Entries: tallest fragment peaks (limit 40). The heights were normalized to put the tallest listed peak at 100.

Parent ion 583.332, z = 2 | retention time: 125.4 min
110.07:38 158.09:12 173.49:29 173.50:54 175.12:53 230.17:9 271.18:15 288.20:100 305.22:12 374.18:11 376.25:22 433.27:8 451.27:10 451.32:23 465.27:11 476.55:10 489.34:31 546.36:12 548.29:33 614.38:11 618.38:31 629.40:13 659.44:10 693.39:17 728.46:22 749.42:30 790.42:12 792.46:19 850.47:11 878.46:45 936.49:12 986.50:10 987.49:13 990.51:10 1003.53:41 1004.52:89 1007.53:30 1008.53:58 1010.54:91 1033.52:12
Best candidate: (+304.21)-AIEMELR (0.99)
Formula: C44[13C]7H89N11[15N]2O15S | Monoisotopic mass: 1164.6497 Da | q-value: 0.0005 | Protein: Dynactin subunit 1 (Dctn1, O08788) | Location: 568-574 | Taxon: Mus musculus | Stretches of unproven order: none
Fragment matches: y1 +R at 175.12, y2 +L at 288.20, y4 +ME at 548.29, y6 +IE at 790.42, b1 +(+304.21)-A at 376.25, b2 +I at 489.34, b3 +E at 618.38, b4 +M at 749.42, b5 +E at 878.46, y1-NH3 at 158.09, y2-NH3 at 271.18, a5 at 850.47, cleaved tag at 305.22

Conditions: The specimen is from Mus musculus. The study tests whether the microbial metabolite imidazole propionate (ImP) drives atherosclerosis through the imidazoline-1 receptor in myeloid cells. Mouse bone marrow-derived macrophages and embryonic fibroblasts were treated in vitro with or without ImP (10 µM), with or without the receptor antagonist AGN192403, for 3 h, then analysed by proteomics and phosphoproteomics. The protein sample was treated with trypsin for digestion. Data were collected with HCD fragmentation on Orbitrap Fusion.